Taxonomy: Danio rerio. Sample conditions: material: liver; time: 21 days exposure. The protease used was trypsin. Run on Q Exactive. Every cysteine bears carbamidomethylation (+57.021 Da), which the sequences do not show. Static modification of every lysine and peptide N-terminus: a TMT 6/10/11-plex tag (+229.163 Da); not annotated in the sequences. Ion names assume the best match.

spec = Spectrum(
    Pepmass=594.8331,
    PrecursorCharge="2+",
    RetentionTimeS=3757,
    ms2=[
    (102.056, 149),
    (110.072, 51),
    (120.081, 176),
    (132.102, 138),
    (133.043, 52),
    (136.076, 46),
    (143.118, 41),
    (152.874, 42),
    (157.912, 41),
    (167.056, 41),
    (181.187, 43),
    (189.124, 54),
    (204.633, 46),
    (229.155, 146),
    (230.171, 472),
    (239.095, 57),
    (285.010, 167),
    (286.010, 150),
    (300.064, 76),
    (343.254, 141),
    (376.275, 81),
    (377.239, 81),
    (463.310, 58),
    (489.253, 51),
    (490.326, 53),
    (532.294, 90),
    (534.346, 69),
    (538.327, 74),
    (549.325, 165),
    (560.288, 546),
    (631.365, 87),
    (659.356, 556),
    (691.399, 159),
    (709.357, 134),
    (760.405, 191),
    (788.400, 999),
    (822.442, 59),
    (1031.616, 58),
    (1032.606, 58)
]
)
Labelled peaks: 132.10 is y1, 189.12 is y2, 489.25 is b3, 560.29 is b4, 659.36 is b5, 788.40 is b6, 532.29 is a4, 631.37 is a5, 760.41 is a6, 102.06 is immonium E, 230.17 is intact tag
Possible peptides:
  DGSAVEIVGL, near certain
PTMs: only the fixed ones | Molecular formula: C49[13C]4H90N11[15N]O18 | Monoisotopic mass: 1187.6601 Da | Error: -7.1 ppm | Explained intensity: 58% | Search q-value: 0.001 | Specificity: one end was not made by the enzyme